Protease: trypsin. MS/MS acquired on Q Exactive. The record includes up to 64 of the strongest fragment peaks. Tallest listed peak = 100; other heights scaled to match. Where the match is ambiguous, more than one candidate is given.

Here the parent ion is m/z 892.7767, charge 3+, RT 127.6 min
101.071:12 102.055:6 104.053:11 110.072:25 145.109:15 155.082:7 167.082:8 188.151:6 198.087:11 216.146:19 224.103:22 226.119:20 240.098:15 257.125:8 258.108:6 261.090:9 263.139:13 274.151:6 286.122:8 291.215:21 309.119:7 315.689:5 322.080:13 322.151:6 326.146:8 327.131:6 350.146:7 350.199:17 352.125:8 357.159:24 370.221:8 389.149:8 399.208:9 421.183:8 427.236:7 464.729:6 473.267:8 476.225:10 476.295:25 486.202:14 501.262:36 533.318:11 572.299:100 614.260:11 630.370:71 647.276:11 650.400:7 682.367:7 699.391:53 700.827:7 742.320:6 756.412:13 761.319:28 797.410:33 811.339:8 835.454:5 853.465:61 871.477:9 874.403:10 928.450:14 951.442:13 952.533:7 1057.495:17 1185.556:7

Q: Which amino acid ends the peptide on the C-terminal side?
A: That is lysine (K).

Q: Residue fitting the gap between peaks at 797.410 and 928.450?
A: For a gap of 131.040, the match is methionine (M), with residue mass 131.040.

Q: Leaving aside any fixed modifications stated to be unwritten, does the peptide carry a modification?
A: Yes; an iTRAQ 4-plex tag on the N-terminus, phosphorylation on S18 and an iTRAQ 4-plex tag on K23.

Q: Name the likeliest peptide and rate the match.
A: [iTRAQ4plex]-APGMAPQMEQQSLLVPGS[Phospho]PGGQK[iTRAQ4plex] (confident, 99%)

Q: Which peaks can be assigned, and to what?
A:
- 101.071: Imm-Q
- 102.055: Imm-E
- 104.053: Imm-M
- 145.109: intact tag
- 155.082: int. PG
- 188.151: a1
- 216.146: b1
- 226.119: int. PQ
- 240.098: int. EQ-H2O
- 257.125: int. QQ
- 258.108: int. EQ
- 261.090: int. ME
- 286.122: int. PGM
- 291.215: y1
- 315.689: y5++
- 322.080: int. PGS[Phospho]
- 350.199: y6-H3PO4++
- 357.159: int. PQM
- 370.221: b3
- 389.149: int. QME
- 427.236: y8-H3PO4++
- 473.267: a4
- 476.225: y8++
- 476.295: y3
- 486.202: int. PQME
- 501.262: b4
- 533.318: y4
- 572.299: b5
- 614.260: int. PQMEQ
- 630.370: y5
- 699.391: y6-H3PO4
- 742.320: int. PQMEQQ
- 756.412: y7-H3PO4
- 797.410: b7
- 853.465: y8-H3PO4
- 928.450: b8
- 951.442: y8
- 952.533: y9-H3PO4
- 1057.495: b9
- 1185.556: b10

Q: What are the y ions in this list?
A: y1, y3, y4, y5 and y8.